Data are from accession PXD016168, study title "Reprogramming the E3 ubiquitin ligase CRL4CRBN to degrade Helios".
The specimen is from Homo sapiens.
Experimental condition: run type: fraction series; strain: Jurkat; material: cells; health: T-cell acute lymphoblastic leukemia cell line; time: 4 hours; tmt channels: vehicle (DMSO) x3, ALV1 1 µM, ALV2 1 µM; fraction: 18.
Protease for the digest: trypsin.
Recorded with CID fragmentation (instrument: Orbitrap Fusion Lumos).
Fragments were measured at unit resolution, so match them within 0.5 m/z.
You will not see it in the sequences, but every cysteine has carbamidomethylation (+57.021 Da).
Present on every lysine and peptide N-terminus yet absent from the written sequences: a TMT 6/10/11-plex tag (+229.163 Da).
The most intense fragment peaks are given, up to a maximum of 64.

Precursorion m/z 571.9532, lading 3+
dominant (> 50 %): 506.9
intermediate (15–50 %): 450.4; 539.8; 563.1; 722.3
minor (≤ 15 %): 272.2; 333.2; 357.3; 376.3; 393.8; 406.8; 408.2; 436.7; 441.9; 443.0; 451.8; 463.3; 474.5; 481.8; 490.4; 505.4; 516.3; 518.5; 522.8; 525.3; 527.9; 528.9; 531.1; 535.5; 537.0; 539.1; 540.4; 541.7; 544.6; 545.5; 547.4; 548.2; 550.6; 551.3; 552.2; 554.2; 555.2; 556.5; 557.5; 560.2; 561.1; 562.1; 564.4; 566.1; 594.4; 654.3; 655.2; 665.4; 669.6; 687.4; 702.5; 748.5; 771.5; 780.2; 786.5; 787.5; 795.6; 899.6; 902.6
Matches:
#1 DEVESLM(ox)CEK (99%)
Modifications: oxidation on M7; Theoretical neutral mass: 1712.8367 Da; Backbone bonds with an ion: 5 of 9; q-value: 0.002; Protein match: Serine/threonine-protein kinase N1 (PKN1, Q16512); Protein's organism: Homo sapiens
Fragment annotation: 376.3 -> y1; 505.4 -> y2; 506.9 -> y6^2; 525.3 -> b7^2; 665.4 -> y3; 702.5 -> b4; 902.6 -> b6